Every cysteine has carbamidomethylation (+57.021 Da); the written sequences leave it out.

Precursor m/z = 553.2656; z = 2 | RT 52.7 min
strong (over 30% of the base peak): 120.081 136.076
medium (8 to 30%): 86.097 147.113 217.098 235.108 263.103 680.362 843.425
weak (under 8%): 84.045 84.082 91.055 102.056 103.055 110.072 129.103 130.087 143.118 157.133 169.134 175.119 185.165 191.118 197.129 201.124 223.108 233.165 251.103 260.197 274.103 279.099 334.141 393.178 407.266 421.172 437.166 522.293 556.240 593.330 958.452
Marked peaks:
y1 +K: 147.113
y2 +L: 260.197
y3 +F: 407.266
y4 +D: 522.293
y5 +A: 593.330
y6 +S: 680.362
y7 +Y: 843.425
y8 +D: 958.452
b2 +FD: 263.103
y1-H2O: 129.103
y1-NH3: 130.087
a2: 235.108
YS-CO internal: 223.108
YS internal: 251.103
SAD internal: 274.103
DY internal: 279.099
ADF internal: 334.141
SADF internal: 421.172
DYSA internal: 437.166
imm K-NH3: 84.082
imm L/I: 86.097
imm F: 120.081
imm Y: 136.076
Leading candidate: FDYSADFLK
ID confidence: 99%
Calculated monoisotopic mass: 1104.5128 Da | Backbone bonds with an ion: 8 of 8 | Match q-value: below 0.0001 | Measured neutral mass: 1104.517 Da | Stretches of unproven order: none

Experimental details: The protein sample was treated with trypsin for digestion. Fragmentation | HCD.